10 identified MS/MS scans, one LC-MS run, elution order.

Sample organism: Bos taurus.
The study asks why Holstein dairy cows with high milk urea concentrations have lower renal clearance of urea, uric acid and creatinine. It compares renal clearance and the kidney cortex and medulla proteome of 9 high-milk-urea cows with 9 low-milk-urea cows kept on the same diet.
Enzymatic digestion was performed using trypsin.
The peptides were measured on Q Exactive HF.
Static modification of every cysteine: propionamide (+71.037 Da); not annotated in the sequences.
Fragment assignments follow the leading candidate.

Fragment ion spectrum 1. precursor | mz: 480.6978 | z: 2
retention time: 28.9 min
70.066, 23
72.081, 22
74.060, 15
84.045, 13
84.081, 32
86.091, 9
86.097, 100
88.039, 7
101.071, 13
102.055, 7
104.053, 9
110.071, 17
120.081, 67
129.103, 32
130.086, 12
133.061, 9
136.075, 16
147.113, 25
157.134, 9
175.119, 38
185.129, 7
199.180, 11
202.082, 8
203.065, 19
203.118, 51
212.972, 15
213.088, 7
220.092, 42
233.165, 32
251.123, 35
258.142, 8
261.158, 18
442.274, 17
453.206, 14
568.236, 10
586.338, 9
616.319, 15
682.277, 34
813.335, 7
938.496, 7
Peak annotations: 88.039 -> immonium D; 104.053 -> immonium M; 120.081 -> immonium F; 136.075 -> immonium Y; 175.119 -> y1; 251.123 -> a2; 453.206 -> y3; 568.236 -> y4; 682.277 -> y5
Match: FMNDYDR
Certainty: 0.98
Intensity explained: 27%
Protein: Reticulocalbin-2 (RCN2, Q0VCQ9)
Residues the ladder does not order: F1-M2, Y5-D6

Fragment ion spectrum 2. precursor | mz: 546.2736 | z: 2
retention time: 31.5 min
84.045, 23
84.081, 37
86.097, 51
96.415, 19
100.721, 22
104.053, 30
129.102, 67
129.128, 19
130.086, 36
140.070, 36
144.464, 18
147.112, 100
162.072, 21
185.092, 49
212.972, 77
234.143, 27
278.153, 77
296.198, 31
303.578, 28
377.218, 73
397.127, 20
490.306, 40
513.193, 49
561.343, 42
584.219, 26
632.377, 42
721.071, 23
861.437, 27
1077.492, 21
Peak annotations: 84.045 -> immonium E-H2O; 84.081 -> immonium K-NH3; 86.097 -> immonium L/I; 104.053 -> immonium M; 129.102 -> y1-H2O; 130.086 -> y1-NH3; 147.112 -> y1; 278.153 -> y2; 377.218 -> y3; 490.306 -> y4; 513.193 -> b5-H2O; 561.343 -> y5; 584.219 -> b6-H2O; 632.377 -> y6; 861.437 -> y8
Match: ETDNAAIVMK
Certainty: 0.99
Intensity explained: 64%
Protein: Glia maturation factor gamma (GMFG, Q56JZ9)
Residues the ladder does not order: E1-T2, D3-N4

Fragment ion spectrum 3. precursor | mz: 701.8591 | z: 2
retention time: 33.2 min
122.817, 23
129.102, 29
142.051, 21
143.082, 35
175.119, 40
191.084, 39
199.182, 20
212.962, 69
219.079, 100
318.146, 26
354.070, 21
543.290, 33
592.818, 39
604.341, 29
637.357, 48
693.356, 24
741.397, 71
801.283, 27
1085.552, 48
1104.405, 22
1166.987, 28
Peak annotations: 175.119 -> y1; 191.084 -> a2; 219.079 -> b2; 318.146 -> b3; 543.290 -> y11++; 592.818 -> y12++; 604.341 -> y6; 693.356 -> p-NH3++; 741.397 -> y7; 1085.552 -> y11
Match: SMVTSGVHSVVGSR
Certainty: 0.90
Intensity explained: 57%
Protein: Perilipin (PLIN3, Q3SX32)
Residues the ladder does not order: S1-M2, T4-V7, S9-S13

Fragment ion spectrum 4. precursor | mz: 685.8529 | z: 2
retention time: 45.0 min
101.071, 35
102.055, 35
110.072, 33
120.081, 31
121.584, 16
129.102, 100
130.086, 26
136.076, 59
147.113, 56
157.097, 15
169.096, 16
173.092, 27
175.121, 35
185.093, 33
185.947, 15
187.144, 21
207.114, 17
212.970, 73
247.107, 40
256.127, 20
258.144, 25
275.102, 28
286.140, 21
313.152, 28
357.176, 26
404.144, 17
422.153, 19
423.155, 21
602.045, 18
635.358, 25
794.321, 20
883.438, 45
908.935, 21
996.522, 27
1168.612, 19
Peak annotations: 120.081 -> immonium F; 129.102 -> y1-H2O; 130.086 -> y1-NH3; 147.113 -> y1; 185.093 -> b2-H2O; 286.140 -> b3-H2O; 357.176 -> b4-H2O; 635.358 -> y6; 883.438 -> b8; 996.522 -> y9; 1168.612 -> y11
Match: TTTALTM[Oxidation]FNAGVK
Certainty: 0.90
Intensity explained: 38%
Protein: N-fatty-acyl-amino acid synthase/hydrolase PM20D1 (PM20D1, Q2T9M7)
Residues the ladder does not order: T3-A4, L5-M7, N9-V12

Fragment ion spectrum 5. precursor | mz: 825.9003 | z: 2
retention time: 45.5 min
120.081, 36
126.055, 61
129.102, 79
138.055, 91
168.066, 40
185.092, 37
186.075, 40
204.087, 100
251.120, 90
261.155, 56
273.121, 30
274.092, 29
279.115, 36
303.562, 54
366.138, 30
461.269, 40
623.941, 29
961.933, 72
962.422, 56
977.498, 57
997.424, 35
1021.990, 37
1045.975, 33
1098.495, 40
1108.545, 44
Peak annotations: 129.102 -> y1-H2O; 261.155 -> y2; 273.121 -> b3; 461.269 -> y4; 977.498 -> y8; 1108.545 -> y9
Match: GNTAAQMCQTLSLNK
Certainty: 0.90
Intensity explained: 25%
Residues the ladder does not order: G1-T3, A4-Q6, C8-L11, S12-L13, N14-K15

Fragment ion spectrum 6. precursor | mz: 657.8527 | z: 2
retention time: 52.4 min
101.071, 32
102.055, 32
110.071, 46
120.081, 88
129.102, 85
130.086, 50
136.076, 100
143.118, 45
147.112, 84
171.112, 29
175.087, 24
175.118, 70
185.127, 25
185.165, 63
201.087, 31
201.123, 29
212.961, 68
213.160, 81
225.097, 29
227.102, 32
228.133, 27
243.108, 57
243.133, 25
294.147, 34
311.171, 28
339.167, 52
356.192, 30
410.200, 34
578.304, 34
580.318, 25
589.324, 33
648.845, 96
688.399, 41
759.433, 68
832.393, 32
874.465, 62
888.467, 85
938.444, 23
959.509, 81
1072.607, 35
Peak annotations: 101.071 -> a1; 102.055 -> immonium E; 175.118 -> y1; 225.097 -> b2-H2O; 243.108 -> b2; 339.167 -> b3-NH3; 356.192 -> b3; 410.200 -> b4-NH3; 589.324 -> y5; 648.845 -> p-H2O++; 688.399 -> y6; 759.433 -> y7; 888.467 -> y8; 959.509 -> y9; 1072.607 -> y10
Match: QNLAEAVTLAER
Certainty: 0.99
Intensity explained: 40%
Protein: Golgin subfamily A member 5 (GOLGA5, A5D7A5)
Residues the ladder does not order: Q1-N2, T8-E11

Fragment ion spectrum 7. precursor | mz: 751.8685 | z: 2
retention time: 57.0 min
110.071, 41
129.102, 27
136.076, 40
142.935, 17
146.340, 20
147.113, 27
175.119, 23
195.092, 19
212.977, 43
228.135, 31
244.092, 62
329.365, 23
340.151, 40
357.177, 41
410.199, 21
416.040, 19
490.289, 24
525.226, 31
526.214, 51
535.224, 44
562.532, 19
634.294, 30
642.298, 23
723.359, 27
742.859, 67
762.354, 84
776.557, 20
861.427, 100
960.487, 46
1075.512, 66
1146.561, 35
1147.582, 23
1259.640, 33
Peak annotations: 175.119 -> y1; 228.135 -> int VQ; 244.092 -> b2; 340.151 -> b3-NH3; 357.177 -> b3; 410.199 -> b4-H2O; 525.226 -> b5-H2O; 526.214 -> b5-NH3; 535.224 -> y4; 634.294 -> y5; 642.298 -> b6; 723.359 -> b7-H2O; 742.859 -> p-H2O++; 762.354 -> y6; 861.427 -> y7; 960.487 -> y8; 1075.512 -> y9; 1146.561 -> y10; 1259.640 -> y11
Match: QDLADVVQVCEGR
Certainty: 0.99
Intensity explained: 70%
Protein: Cytoplasmic dynein 1 heavy chain 1 (DYNC1H1, E1BDX8)
Residues the ladder does not order: Q1-D2, C10-G12

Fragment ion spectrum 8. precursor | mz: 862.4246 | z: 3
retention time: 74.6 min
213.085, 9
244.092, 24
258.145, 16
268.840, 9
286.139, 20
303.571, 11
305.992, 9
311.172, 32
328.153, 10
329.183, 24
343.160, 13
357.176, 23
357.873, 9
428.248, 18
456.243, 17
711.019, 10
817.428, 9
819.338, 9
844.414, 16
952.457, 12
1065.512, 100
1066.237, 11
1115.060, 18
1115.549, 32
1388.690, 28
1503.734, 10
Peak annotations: 244.092 -> b3; 258.145 -> y2-H2O; 286.139 -> int DGI; 329.183 -> a4; 357.176 -> b4; 428.248 -> a5; 456.243 -> b5; 952.457 -> y17++; 1065.512 -> y19++; 1115.060 -> y20++; 1388.690 -> y13
Match: ADGIVPETWIDGPKDTSVEDALEK
Certainty: 0.90
Intensity explained: 60%
Protein: Large ribosomal subunit protein uL24m (MRPL24, Q3SYS0)
Residues the ladder does not order: A1-G3, P6-E7, T8-D11, G12-K24

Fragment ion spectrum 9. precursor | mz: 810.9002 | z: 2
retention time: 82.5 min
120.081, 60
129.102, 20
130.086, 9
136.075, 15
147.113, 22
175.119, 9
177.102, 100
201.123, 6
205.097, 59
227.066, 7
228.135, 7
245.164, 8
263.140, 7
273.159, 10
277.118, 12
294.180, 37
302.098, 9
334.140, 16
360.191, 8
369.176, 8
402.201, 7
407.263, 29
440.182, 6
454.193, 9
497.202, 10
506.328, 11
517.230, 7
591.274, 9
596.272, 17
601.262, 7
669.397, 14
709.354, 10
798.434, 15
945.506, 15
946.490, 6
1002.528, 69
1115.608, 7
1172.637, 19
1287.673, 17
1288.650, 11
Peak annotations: 120.081 -> immonium F; 129.102 -> y1-H2O; 130.086 -> y1-NH3; 136.075 -> immonium Y; 147.113 -> y1; 177.102 -> a2; 205.097 -> b2; 228.135 -> int GLG; 263.140 -> int YV; 277.118 -> int FE; 294.180 -> y2; 302.098 -> int EDG; 334.140 -> b3; 407.263 -> y3; 440.182 -> int FEY; 497.202 -> int GFEY; 506.328 -> y4; 601.262 -> b6-H2O; 669.397 -> y5; 798.434 -> y6; 945.506 -> y7; 1002.528 -> y8; 1115.608 -> y9; 1172.637 -> y10; 1287.673 -> y11
Match: GFEDGLGFEYVIFK
Certainty: 0.99
Intensity explained: 82%
Protein: Acyl-coenzyme A thioesterase THEM4 (THEM4, A1A4L1)
Residues the ladder does not order: G1-F2

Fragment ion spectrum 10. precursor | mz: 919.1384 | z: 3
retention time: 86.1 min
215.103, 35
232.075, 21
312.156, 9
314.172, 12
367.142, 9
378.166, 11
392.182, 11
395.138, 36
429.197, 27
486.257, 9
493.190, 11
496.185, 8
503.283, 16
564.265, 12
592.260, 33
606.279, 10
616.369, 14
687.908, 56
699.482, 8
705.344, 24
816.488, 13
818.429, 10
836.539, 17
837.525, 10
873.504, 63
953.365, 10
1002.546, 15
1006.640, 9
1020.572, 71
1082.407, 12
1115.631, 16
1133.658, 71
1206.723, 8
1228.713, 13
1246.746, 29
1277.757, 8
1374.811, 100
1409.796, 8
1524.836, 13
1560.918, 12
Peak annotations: 232.075 -> b2; 367.142 -> a3; 395.138 -> b3; 496.185 -> b4; 687.908 -> y14++; 699.482 -> y7; 836.539 -> y8; 953.365 -> b9; 1006.640 -> y10; 1082.407 -> b10; 1206.723 -> y12; 1277.757 -> y13; 1374.811 -> y14; 1560.918 -> y16
Match: CGYTGEDGVEISVPAAEAVHLAAALLK
Certainty: 0.90
Intensity explained: 36%
Protein: Aminomethyltransferase, mitochondrial (AMT, P25285)
Residues the ladder does not order: C1-G2, G5-V9, S12-V13, A16-E17, A18-V19, L21-K27